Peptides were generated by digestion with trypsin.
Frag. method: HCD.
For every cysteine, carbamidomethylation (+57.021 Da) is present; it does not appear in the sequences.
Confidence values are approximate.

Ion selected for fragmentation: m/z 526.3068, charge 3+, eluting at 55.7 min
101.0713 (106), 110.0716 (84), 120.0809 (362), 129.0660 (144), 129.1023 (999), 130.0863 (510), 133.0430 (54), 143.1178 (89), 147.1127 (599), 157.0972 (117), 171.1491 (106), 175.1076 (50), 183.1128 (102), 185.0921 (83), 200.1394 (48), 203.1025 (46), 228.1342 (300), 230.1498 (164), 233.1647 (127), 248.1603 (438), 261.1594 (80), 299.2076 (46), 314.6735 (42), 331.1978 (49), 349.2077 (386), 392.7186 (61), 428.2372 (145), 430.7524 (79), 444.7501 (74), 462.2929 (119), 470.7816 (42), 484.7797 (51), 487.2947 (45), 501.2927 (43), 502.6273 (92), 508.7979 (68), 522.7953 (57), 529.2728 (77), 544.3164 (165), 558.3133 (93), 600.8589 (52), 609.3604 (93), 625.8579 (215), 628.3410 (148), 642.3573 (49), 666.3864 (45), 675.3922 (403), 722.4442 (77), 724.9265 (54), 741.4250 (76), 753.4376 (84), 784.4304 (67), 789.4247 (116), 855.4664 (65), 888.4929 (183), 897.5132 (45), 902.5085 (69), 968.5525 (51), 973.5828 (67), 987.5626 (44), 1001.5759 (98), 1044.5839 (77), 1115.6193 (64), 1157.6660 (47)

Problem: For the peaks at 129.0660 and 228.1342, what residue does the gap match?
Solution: The distance between the peaks is 99.0682, which fits the residue mass of valine (V), 99.0684.

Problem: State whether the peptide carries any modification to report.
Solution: None.

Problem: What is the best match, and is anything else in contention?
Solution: AGVVKREDLFITTK
Confidence: very strong
Lower-ranked matches: nothing close

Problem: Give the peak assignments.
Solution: y1 (147.1127), y2 (248.1603), y3 (349.2077), y3 2+ (175.1076), y4 (462.2929), y5 (609.3604), y6 (722.4442), y10 2+ (625.8579), y11 2+ (675.3922), y12 2+ (724.9265), y13 2+ (753.4376), y13 3+ (502.6273), b2 (129.0660), b3 (228.1342), b8 (855.4664), b8 2+ (428.2372), b9 (968.5525), b9 2+ (484.7797), b10 (1115.6193), b10 2+ (558.3133), y1-H2O (129.1023), y1-NH3 (130.0863), y2-H2O (230.1498), y3-H2O (331.1978), y11-H2O 2+ (666.3864), a2 (101.0713), a3 (200.1394), int(GV) (157.0972), int(TT-H2O) (185.0921), int(TT) (203.1025), int(LF-CO) (233.1647), int(LF) (261.1594), int(KRED) (529.2728), immonium F (120.0809)